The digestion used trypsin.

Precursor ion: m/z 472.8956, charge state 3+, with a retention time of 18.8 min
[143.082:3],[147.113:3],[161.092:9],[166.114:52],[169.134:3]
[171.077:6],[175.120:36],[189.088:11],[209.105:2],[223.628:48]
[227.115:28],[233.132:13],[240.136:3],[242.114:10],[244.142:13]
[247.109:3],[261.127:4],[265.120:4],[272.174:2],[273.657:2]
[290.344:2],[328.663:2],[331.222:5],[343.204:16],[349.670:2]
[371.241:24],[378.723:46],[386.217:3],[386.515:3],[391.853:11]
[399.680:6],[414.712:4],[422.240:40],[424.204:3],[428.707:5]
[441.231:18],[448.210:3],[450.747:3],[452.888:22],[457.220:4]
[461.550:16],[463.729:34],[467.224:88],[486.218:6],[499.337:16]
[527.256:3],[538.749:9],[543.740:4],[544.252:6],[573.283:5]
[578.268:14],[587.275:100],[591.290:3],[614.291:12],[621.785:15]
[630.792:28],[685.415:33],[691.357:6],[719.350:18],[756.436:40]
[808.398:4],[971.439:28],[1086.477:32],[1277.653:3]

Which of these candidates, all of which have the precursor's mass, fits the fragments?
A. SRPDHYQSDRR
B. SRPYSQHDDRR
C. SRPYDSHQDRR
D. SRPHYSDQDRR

B = SRPYSQHDDRR. Ion types: b and y; matched: 12 for A, 17 for B, 13 for C and 12 for D.

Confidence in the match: firm, 99%
Fragment annotation:
ion	m/z
y1	175.12
y2	331.22
y2++	166.11
y3++	223.63
y5++	349.67
y7++	457.22
y8++	538.75
y9++	587.28
y9+++	391.85
b2	244.14
b5	591.29
b6	719.35
b7++	428.71
b8	971.44
b8++	486.22
b9	1086.48
b9++	543.74
b10++	621.79
y4-NH3	544.25
y7-H2O++	448.21
y9-H2O++	578.27
b2-NH3	227.12
b5-H2O	573.28
a6	691.36
parent-NH3+++	467.22